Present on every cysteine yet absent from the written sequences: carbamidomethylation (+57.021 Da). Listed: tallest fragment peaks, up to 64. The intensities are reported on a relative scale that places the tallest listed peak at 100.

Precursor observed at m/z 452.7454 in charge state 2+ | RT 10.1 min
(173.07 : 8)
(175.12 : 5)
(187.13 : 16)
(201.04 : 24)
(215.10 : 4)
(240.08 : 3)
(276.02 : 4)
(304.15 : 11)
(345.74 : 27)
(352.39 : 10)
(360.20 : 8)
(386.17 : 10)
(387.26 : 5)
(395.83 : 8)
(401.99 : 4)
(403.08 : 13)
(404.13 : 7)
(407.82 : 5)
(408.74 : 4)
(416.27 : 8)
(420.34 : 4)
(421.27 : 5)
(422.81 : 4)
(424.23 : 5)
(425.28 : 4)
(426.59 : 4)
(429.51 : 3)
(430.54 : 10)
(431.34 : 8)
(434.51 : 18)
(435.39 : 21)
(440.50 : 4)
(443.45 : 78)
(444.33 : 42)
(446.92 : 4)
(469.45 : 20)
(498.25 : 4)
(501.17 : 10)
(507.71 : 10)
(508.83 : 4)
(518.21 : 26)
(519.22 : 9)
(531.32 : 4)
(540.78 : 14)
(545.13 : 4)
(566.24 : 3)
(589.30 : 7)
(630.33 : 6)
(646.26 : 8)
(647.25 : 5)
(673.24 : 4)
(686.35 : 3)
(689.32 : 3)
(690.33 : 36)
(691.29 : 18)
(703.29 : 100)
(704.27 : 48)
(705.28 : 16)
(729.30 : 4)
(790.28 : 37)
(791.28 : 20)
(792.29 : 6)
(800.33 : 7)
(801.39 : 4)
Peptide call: VTVSSAQGR (0.99)
Order taken from the database: V3-S4, S5-A6
Marked peaks: y1 at 175.12; y3 at 360.20; y5 at 518.21; y7 at 704.27; y8²⁺ at 403.08; b2 at 201.04; b6 at 545.13; b7 at 673.24; y2-NH3 at 215.10; y5-NH3 at 501.17; y7-H2O at 686.35; a2 at 173.07; p-H2O²⁺ at 443.45; y5 isotope at 519.22; y7 isotope at 705.28

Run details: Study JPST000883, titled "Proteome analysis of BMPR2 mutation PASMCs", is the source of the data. The origin of the sample is Mus musculus. Conditions of this sample: material: pulmonary artery smooth muscle cells; treatment: hypoxia. Proteins were subjected to digestion with trypsin. Acquisition instrument: Orbitrap Fusion ETD. Fragments were measured at unit resolution, so match them within 0.5 m/z.